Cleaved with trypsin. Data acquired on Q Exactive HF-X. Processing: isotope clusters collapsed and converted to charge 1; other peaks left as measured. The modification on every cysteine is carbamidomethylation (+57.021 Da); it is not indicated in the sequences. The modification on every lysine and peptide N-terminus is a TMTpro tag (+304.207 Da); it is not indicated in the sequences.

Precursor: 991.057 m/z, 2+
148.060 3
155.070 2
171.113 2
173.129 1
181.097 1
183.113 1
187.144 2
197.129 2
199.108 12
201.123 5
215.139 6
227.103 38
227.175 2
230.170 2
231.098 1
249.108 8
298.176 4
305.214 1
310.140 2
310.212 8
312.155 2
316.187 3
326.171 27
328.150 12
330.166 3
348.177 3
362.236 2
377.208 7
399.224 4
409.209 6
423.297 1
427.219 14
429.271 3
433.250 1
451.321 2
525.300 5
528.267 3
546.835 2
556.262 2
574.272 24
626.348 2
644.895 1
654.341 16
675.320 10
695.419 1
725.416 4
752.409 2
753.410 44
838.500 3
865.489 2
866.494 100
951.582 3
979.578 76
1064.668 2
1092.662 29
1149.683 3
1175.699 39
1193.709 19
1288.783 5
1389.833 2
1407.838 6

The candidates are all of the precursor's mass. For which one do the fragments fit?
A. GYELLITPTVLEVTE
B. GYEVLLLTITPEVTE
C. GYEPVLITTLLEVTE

The answer is B, GYEVLLLTITPEVTE.

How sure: very strong, 99%
Ions assigned: y1 (148.060), int(TP-CO) (171.113), int(VT-CO) (173.129), int(TP-H2O) (181.097), int(VT-H2O) (183.113), int(LT-CO) (187.144), int(LT-H2O) (197.129), int(TP) (199.108), int(VT) (201.123), int(LT) (215.139), int(PE) (227.103), int(LL) (227.175), y2-H2O (231.098), y2 (249.108), int(TIT-H2O) (298.176), intact tag (305.214), int(TPE-H2O) (310.140), int(TIT) (316.187), int(PEV) (326.171), int(TPE) (328.150), y3-H2O (330.166), y3 (348.177), b1 (362.236), int(TPEV) (427.219), int(LTIT) (429.271), b2 (525.300), y5-H2O (556.262), y5 (574.272), a3 (626.348), b3 (654.341), y6 (675.320), a4 (725.416), b4 (753.410), a5 (838.500), b5 (866.494), a6 (951.582), b6 (979.578), a7 (1064.668), b7 (1092.662), b8-H2O (1175.699), b8 (1193.709), b9-H2O (1288.783), b10-H2O (1389.833), b10 (1407.838)